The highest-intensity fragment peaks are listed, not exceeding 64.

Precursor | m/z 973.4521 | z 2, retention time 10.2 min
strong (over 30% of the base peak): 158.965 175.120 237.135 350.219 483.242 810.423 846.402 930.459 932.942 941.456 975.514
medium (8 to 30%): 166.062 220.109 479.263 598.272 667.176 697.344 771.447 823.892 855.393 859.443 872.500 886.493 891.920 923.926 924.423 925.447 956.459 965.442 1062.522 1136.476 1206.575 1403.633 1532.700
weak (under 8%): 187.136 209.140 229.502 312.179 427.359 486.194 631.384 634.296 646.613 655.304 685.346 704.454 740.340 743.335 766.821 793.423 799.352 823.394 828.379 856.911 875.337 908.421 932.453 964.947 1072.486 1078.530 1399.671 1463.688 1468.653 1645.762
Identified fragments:
| m/z | ion |
|---|---|
| 175.12 | y1 +R |
| 312.18 | y2 +H |
| 483.24 | y4 +GN |
| 598.27 | y5 +D |
| 697.34 | y6 +V |
| 810.42 | y7 +I |
| 925.45 | y8 +D |
| 1062.52 | y9 +H |
| 1206.58 | y11 +GS |
| 855.39 | y15^2 |
| 923.93 | y16^2 +H |
| 237.14 | b2 +VH |
| 350.22 | b3 +L |
| 479.26 | b4 +E |
| 740.34 | b6 +NM(ox) |
| 1136.48 | b10 |
| 908.42 | y8-NH3 |
| 823.39 | y15-CH4SO^2 |
| 891.92 | y16-CH4SO^2 |
| 1072.49 | b10-CH4SO |
| 1399.67 | b13-CH4SO |
| 209.14 | a2 |
| 941.46 | precursor-CH4SO^2 |
| 964.95 | precursor-NH3^2 |
| 965.44 | precursor-NH3^2 isotope |
Matches:
1. VHLENM(ox)GSHDIVDGNHR: very strong, 99%
Mods: oxidation on M6
Elemental formula: C79H124N28O28S
Monoisotopic mass: 1944.8861 Da
Mass error: +1.8 ppm
Explained intensity: 48%
Bonds covered: 13 of 16
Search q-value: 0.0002
Precursor neutral mass: 1944.890 Da
Residues whose order the peaks leave open: N5-M6, G7-S8, G14-N15

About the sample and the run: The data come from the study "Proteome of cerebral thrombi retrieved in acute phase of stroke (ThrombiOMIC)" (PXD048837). The analysed material came from Homo sapiens. Conditions of this sample: material: cerebral thrombus; clinical group: acute ischemic stroke with large vessel occlusion; treatment: mechanical thrombectomy; extract: gel portion 130-40 kDa, in-gel tryptic digest. For digestion, trypsin was used. Instrument and fragmentation method: Q Exactive, HCD.